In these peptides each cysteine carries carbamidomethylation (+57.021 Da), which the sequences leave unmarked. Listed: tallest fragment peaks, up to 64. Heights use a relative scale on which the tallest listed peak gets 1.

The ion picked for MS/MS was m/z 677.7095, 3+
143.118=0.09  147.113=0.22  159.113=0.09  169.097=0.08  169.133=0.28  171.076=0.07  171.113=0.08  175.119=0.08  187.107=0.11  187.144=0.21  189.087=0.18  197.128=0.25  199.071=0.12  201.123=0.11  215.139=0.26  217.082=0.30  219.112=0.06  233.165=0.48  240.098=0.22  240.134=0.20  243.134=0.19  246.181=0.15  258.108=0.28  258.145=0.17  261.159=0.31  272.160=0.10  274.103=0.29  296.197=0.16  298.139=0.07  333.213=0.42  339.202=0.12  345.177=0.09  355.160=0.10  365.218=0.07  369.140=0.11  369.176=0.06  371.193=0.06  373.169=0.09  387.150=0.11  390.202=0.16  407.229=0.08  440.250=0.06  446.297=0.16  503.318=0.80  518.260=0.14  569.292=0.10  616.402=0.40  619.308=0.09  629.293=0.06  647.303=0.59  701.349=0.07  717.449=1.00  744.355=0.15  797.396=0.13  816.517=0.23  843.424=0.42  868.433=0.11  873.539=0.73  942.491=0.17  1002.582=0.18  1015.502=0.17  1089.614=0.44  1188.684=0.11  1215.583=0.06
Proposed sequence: FLEQEPVVSEGVTIGLSVK
Chance of being right: 99%
Mods: none
Error: +6.4 ppm
Bonds covered: 17 of 18
Source protein: Glycosyl hydrolase family 3 C-terminal domain protein (xyl3A_2, C7GE50)
Location: 598-616
Taxon: Roseburia intestinalis
Residues whose order the peaks leave open: F1-L2
Peak assignments: y1 (147.11), y2 (246.18), y3 (333.21), y4 (446.30), y5 (503.32), y6 (616.40), y7 (717.45), y8 (816.52), y9 (873.54), y10 (1002.58), y11 (1089.61), y12 (1188.68), b2 (261.16), b3 (390.20), b4 (518.26), b5 (647.30), b6 (744.36), b7 (843.42), b8 (942.49), b11 (1215.58), y4-NH3^2 (215.14), b5-H2O (629.29), a2 (233.17), a5 (619.31), int IG-CO (143.12), int VS-CO (159.11), int VS-H2O (169.10), int PV-CO (169.13), int IG (171.11), int VS (187.11), int SE-CO (189.09), int PV (197.13), int SE-H2O (199.07), int VT (201.12), int SE (217.08), int EQ-H2O (240.10), int GVT-H2O (240.13), int LE (243.13), int EQ (258.11), int GVT (258.15), int TIG (272.16), int SEG (274.10), int PVV (296.20), int QEP (355.16), int EQE-H2O (369.14), int LEQ (371.19), int VSEG (373.17), int EQE (387.15), int PVVSEG (569.29)

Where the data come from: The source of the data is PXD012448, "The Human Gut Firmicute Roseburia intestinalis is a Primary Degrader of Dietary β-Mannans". The sample is from Roseburia intestinalis L1-82. Mid-exponential cultures; bead-beating lysis, TCA precipitation, SDS-PAGE cut into five slices, in-gel tryptic digestion, C18 ZipTip desalting; nanoLC-MS/MS on Q Exactive; MaxQuant label-free quantification. Conditions of this sample: strain: L1-82; genome: PRJNA30005; medium: YCFA with 0.5% glucose; time: mid-exponential phase. The protein sample was treated with trypsin for digestion. Mass spectrometer Q Exactive, fragmentation HCD.